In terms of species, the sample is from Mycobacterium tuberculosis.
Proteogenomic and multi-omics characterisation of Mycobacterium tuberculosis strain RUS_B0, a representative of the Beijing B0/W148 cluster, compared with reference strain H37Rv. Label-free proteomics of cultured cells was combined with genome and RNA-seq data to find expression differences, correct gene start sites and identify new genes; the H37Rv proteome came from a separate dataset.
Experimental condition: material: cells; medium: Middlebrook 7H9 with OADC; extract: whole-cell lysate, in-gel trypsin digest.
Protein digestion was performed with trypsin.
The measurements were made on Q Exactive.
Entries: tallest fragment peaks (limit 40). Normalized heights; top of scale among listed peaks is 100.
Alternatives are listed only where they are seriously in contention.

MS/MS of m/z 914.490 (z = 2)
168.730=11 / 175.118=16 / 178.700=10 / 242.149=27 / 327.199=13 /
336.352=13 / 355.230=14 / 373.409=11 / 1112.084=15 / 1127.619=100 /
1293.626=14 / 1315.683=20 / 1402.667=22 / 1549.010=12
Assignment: AAVLASGMPVTSGGVQLNR (0.90)
Mods: none
Calculated monoisotopic mass: 1826.9673 Da
Share of listed intensity explained: 59%
From protein: Putative acyltransferase Rv0859 (fadA, O53871)
Taxon: Mycobacterium tuberculosis
Neutral mass: 1826.965 Da
Residues whose order the peaks leave open: A1-V3, A5-S6, G7-M8, P9-N18
Fragment matches: y11+ at 1127.619; b3+ at 242.149; y13+ at 1315.683; y1+ at 175.118; b4+ at 355.230